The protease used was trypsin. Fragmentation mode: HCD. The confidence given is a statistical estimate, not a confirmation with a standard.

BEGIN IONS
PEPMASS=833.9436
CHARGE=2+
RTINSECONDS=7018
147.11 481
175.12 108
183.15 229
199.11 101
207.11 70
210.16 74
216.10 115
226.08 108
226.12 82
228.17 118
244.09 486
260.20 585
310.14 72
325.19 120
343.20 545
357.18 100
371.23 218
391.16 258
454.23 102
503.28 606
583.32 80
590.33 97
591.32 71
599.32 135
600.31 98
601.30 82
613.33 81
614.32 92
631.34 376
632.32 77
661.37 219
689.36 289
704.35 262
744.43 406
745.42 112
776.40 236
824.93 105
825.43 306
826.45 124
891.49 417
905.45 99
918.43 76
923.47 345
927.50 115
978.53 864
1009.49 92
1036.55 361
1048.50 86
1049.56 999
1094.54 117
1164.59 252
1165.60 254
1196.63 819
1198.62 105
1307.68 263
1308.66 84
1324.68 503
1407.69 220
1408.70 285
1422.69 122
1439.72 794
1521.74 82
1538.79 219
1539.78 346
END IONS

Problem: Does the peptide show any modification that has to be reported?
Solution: No.

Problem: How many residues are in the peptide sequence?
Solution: Number of residues: 14.

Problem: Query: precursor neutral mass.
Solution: The calculation (m/z − 1.00728) × 2 returns 1665.873 Da.

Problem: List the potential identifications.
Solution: KVDQFASFLQNELK (confidence 0.99)

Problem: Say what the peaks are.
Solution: 147.11 y1, 210.16 b2-H2O, 216.10 internal DQ-CO, 228.17 b2, 244.09 internal DQ, 260.20 y2, 325.19 b3-H2O, 343.20 b3, 357.18 internal NEL, 371.23 y3-H2O, 391.16 internal DQF, 454.23 b4-NH3, 503.28 y4, 600.31 b5-H2O, 601.30 b5-NH3, 613.33 y5-H2O, 631.34 y5, 661.37 a6, 689.36 b6, 704.35 b12²⁺, 776.40 b7, 824.93 prec-H2O²⁺, 825.43 prec-NH3²⁺, 891.49 y7, 905.45 b8-H2O, 923.47 b8, 978.53 y8, 1036.55 b9, 1049.56 y9, 1196.63 y10, 1307.68 y11-NH3, 1324.68 y11, 1407.69 b12, 1408.70 b12 iso1, 1422.69 y12-NH3, 1439.72 y12, 1538.79 y13, 1539.78 y13 iso1

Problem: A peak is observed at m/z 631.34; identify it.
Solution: Ion y5 is the peak at m/z 631.34: the last 5 residues (QNELK), charge 1+.

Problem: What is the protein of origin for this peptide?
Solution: Long-chain-fatty-acid--CoA ligase (fadD, Q6MM42, Bdellovibrio bacteriovorus), residues 57 to 70.

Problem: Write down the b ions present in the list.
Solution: b2, b3, b6, b7, b8, b9 and b12.